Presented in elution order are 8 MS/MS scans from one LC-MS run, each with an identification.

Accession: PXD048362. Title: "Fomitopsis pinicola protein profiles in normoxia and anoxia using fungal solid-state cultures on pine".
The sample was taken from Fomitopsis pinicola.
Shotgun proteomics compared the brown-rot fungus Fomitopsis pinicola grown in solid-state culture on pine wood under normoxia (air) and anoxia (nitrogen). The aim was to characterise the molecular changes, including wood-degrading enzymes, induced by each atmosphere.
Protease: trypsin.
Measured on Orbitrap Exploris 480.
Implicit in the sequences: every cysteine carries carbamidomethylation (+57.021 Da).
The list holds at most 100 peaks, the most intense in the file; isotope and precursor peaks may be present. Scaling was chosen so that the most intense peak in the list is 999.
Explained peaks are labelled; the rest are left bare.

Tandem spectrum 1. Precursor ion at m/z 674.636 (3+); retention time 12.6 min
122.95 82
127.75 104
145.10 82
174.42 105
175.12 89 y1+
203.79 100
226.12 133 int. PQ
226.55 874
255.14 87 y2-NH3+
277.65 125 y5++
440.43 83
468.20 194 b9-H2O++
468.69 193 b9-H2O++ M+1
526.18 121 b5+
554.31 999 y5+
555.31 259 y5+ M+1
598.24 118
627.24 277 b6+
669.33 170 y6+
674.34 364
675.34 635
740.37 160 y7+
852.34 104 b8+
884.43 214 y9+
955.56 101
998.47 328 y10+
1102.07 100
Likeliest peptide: SDHGETPQTANGSADPNAPR
Confidence: very likely
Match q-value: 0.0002; Protein: Branchpoint-bridging protein (FOMPIDRAFT_1048807, S8E8N7)

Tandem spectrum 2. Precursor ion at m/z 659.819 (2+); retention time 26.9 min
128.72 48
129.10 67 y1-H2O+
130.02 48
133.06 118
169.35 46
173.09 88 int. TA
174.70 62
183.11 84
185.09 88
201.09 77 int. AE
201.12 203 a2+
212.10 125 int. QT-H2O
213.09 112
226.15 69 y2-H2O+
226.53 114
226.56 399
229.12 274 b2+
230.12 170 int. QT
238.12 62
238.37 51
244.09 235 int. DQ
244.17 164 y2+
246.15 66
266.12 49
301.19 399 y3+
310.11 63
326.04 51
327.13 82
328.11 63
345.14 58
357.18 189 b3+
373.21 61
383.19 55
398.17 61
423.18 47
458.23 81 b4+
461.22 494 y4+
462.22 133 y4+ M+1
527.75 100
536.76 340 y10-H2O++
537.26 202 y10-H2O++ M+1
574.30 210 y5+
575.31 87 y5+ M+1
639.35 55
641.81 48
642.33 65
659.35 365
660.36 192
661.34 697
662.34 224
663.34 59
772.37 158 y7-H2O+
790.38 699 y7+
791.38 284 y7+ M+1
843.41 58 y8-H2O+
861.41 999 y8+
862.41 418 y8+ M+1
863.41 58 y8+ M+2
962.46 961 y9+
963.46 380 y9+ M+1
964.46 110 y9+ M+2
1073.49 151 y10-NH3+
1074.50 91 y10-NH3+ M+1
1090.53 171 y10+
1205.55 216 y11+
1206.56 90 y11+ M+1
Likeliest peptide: LDQTAESICGPK
Confidence: near certain
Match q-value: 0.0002

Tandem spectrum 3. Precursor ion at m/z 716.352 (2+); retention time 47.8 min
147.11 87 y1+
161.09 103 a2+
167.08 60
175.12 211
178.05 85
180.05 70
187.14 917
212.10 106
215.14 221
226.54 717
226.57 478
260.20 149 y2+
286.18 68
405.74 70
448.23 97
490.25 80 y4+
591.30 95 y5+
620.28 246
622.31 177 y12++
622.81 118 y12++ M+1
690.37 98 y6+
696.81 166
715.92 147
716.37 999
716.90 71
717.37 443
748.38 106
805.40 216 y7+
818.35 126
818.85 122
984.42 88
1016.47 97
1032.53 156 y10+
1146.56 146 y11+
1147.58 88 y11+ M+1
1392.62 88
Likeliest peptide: STPNGGIDVTDDLK
Confidence: near certain
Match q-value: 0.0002; Protein: Thioredoxin-like fold domain-containing protein (FOMPIDRAFT_1037320, S8E0R1)
Probable co-eluting peptide: TLADINEGFGDMHKGDCIR, 3+, precursor 717.00. Ions: y1+ 175.12, b2+ 215.14, b3+ 286.18, y3+ 448.23, y5+ 620.28, y6+ 748.38, y12+ 1392.62

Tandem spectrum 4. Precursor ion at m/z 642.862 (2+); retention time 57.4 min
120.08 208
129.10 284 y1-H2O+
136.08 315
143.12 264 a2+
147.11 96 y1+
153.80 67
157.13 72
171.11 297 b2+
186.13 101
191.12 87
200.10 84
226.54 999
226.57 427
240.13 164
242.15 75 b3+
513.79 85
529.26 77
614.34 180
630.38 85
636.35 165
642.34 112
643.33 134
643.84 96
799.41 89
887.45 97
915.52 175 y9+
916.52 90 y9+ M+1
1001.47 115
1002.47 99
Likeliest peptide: AVAQGDILEAVAK
Confidence: very likely
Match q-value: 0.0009; Protein: Poly(A) polymerase (FOMPIDRAFT_1024493, S8E5W4)

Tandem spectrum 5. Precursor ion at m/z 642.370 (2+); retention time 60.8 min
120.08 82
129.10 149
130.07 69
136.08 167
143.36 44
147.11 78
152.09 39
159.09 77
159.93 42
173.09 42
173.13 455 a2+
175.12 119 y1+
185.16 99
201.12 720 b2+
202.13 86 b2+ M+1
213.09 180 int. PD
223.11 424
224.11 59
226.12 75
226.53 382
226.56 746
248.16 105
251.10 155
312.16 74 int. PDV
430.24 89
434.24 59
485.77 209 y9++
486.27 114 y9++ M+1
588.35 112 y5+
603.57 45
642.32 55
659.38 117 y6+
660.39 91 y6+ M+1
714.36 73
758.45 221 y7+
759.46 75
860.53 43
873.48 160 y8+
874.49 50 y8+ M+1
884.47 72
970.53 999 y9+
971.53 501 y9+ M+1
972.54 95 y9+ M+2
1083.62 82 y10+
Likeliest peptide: TVIPDVAINSVR
Confidence: near certain
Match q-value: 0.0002; Protein: Isocitrate dehydrogenase [NAD] subunit 2, mitochondrial (FOMPIDRAFT_1022325, S8EFI1)

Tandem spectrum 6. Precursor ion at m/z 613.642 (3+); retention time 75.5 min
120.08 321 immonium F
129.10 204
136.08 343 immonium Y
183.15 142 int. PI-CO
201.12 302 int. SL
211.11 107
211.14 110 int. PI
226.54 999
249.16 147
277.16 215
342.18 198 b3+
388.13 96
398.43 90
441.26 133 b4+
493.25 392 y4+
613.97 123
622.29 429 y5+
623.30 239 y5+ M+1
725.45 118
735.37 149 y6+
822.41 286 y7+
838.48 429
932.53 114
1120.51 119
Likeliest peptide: MPIVPYSGATSLEGNFR
Confidence: very likely
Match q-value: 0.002; Protein: D-lactate dehydrogenase (cytochrome) (FOMPIDRAFT_129619, S8FJL4)

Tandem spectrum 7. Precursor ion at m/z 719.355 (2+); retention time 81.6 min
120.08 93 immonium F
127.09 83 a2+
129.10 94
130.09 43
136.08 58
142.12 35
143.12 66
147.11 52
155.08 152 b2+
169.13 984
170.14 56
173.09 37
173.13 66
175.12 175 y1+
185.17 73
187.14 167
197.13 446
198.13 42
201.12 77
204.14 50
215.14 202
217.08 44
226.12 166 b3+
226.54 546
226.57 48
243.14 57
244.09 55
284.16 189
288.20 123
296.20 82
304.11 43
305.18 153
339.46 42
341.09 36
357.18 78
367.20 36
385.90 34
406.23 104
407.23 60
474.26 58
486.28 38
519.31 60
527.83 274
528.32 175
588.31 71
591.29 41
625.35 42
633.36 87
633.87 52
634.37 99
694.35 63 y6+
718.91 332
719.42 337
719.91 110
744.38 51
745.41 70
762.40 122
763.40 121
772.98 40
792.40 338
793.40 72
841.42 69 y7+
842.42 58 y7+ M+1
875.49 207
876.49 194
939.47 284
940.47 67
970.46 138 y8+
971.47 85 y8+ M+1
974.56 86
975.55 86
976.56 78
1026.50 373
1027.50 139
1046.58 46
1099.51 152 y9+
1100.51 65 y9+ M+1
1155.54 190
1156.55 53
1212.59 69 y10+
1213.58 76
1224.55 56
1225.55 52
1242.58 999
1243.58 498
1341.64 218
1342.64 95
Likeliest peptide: GPALEEFSDVFAR
Confidence: very likely
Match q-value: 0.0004
Probable co-eluting peptide: LTVTASSTTSGTAVIENLTTGK, 3+, precursor 718.05. Ions: y1+ 147.11, y2+ 204.14, b2+ 215.14, y3+ 305.18, y4+ 406.23, y5+ 519.31, y6+ 633.36, y7+ 762.40, y8+ 875.49

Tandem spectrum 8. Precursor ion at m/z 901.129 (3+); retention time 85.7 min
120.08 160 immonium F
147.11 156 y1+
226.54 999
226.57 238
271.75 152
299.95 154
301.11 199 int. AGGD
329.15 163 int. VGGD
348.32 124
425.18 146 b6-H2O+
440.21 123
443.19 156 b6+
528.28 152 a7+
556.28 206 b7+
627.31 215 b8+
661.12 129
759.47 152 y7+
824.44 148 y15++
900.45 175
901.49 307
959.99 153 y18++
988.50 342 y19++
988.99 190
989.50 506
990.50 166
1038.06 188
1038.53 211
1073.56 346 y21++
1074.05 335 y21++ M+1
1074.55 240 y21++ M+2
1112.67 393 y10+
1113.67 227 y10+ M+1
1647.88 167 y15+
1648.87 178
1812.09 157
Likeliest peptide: AAGGDALAVGGDVSADDFPQKVLDATIK
Confidence: very likely
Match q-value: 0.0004